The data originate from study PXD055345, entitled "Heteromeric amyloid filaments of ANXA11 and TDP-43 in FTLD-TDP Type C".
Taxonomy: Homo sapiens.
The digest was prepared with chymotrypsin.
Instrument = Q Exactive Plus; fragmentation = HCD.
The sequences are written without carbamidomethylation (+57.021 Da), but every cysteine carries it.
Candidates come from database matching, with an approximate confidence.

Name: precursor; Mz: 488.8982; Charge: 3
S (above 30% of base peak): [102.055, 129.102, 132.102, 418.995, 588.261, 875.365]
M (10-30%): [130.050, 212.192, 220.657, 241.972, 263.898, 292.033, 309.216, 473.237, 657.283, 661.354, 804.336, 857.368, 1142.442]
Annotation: 132.102: y1, 661.354: y6, 473.237: b5, 588.261: b6, 804.336: b8, 875.365: b9, 657.283: b7-H2O, 857.368: b9-H2O, 102.055: immonium E
Putative peptide: KSAADDSEAKSNEL
Chance of being right: 90%
Theoretical neutral mass: 1463.6740 Da
Backbone bonds with an ion: 5 of 13
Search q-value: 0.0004
From protein: Nucleoprotein TPR (TPR, P12270)
Organism: Homo sapiens
Observed mass: 1463.673 Da
Order taken from the database: K1-D5, S7-E8, K10-E13